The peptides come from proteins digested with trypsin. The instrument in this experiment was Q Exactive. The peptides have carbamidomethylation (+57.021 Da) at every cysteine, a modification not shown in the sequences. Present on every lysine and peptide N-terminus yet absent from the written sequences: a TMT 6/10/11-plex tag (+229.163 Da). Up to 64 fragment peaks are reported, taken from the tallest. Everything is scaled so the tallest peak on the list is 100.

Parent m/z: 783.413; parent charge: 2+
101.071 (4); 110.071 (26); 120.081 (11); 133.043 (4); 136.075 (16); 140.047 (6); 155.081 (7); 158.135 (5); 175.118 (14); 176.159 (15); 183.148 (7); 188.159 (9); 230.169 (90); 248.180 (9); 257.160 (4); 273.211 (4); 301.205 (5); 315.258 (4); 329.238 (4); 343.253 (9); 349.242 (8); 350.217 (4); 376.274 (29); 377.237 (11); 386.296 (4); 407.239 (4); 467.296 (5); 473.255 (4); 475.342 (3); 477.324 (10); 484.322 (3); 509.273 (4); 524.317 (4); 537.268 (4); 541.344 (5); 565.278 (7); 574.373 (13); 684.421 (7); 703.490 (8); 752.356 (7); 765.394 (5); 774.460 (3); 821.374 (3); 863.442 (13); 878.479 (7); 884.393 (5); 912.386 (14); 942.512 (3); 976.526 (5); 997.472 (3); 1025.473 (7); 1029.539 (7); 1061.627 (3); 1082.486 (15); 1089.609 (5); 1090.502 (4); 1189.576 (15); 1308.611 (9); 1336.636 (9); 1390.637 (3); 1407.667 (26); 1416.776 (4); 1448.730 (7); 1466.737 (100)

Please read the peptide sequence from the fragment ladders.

The precursor's neutral mass is 1564.811 Da, given m/z 783.413 and charge 2+.

y series, read from the C-terminus, beginning at water plus a proton (19.018):
y 484.322: +465.304 = unidentified residues
y 541.344: +57.022 = G
y 942.512: +401.168 = unidentified residues
y 1029.539: +87.027 = S
y 1189.576: +160.037 = C(+57.02)
Last y -> MH+ (whole peptide): 376.24 = F with the terminal +229.16

b series from the N-terminal end, starting value H+ (1.007):
b1 377.237: +376.230 = F with the terminal +229.16
b2 537.268: +160.031 = C(+57.02)
b4 752.356: +215.088 = possibly N + T, or Q + S (order not shown)
b5 912.386: +160.030 = C(+57.02)
b6 1025.473: +113.087 = L/I
b7 1082.486: +57.013 = G
b 1448.730: +366.244 = unidentified residues
Spacing between the final b ion and MH+ minus water: 99.08 = V

The complement of y 942.512 lies 128.04 from b 752.356: Q

Sequence with mass gaps: FCSQCLG[366.244]V. I and L are not distinguished.

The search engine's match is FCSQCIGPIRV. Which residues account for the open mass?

366.244 Da is PIR, whose residues add up to 366.238.
Peptide mass: 1564.806 Da (calculated).

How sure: 0.99
Labelled peaks: Imm-Q (101.07); Imm-F (120.08); Imm-C(cam) (133.04); intact tag (230.17); y2-NH3 (257.16); a1 (349.24); b1 (377.24); y4-NH3 (467.30); y4 (484.32); a2 (509.27); y5-NH3 (524.32); b2 (537.27); y5 (541.34); b4 (752.36); a5 (884.39); b5 (912.39); y8 (942.51); a6 (997.47); b6 (1025.47); y9 (1029.54); b7 (1082.49); y10 (1189.58); b10 (1448.73)